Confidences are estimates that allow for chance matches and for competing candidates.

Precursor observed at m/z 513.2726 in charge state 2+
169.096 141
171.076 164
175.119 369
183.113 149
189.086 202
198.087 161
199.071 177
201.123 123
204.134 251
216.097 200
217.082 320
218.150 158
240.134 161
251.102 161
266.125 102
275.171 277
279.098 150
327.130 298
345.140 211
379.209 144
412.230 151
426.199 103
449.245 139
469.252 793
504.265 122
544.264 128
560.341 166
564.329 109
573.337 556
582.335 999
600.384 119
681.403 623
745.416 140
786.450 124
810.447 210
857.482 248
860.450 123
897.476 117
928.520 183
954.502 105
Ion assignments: 189.086 -> int SE-CO, 198.087 -> b3-H2O, 199.071 -> int SE-H2O, 204.134 -> y2, 216.097 -> b3, 217.082 -> int SE, 266.125 -> int GHA, 275.171 -> y3, 327.130 -> b4-H2O, 345.140 -> b4, 379.209 -> int LGHA, 412.230 -> y4, 426.199 -> b5-H2O, 449.245 -> y9(2+), 469.252 -> y5, 504.265 -> prec-H2O(2+), 582.335 -> y6, 681.403 -> y7, 810.447 -> y8, 897.476 -> y9, 954.502 -> y10
Suggested sequence: AGSEVLGHAGK
Chance of being right: 0.99
Modified residues: none; Calculated mass: 1024.5302 Da; Matched intensity: 62%; Bonds covered: 9 of 10

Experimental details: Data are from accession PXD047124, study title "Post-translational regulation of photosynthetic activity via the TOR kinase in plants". The sample comes from Nicotiana benthamiana. Agroinfiltrated leaves; biotin-labelled proteins enriched on streptavidin beads, or GFP-fusions immunoprecipitated with anti-GFP nanobody beads; on-bead or S-trap trypsin digestion; C18 nanoLC, Q Exactive Plus positive mode, top-10 DDA. Protease for the digest: trypsin. Fragmented by HCD.